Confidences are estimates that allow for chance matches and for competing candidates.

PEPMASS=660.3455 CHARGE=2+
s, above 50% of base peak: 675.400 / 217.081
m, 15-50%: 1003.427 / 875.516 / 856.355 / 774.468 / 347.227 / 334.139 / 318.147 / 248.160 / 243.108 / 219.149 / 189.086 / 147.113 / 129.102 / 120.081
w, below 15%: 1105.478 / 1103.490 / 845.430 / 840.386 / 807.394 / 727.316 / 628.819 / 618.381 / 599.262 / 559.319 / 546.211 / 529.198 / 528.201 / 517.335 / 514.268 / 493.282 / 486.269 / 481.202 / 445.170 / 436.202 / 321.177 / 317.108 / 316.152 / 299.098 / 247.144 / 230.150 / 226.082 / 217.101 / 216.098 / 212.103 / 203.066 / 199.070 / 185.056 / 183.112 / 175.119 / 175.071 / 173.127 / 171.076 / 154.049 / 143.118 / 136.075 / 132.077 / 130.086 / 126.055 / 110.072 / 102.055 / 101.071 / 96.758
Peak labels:
147.11: y1
248.16: y2
347.23: y3
517.34: y5
618.38: y6
675.40: y7
774.47: y8
875.52: y9
559.32: y11^2
203.07: b2
317.11: b3
445.17: b4
546.21: b5
129.10: y1-H2O
130.09: y1-NH3
230.15: y2-H2O
493.28: y10-H2O^2
185.06: b2-H2O
299.10: b3-H2O
528.20: b5-H2O
175.07: a2
216.10: int(GTG)
243.11: int(NQ)
101.07: Q immonium
Assignment: DSNQTVGTGIVTK [99%]
Modifications: none
Theoretical neutral mass: 1318.6729 Da
Error: +2.7 ppm
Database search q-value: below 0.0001
Protein match: Elongation factor Tu (TRIADDRAFT_59049, B3S4D8)

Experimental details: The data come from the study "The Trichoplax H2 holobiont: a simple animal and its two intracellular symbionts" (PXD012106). The sample comes from Trichoplax sp. H2. The digestion used trypsin. Instrument and fragmentation method: Q Exactive, HCD.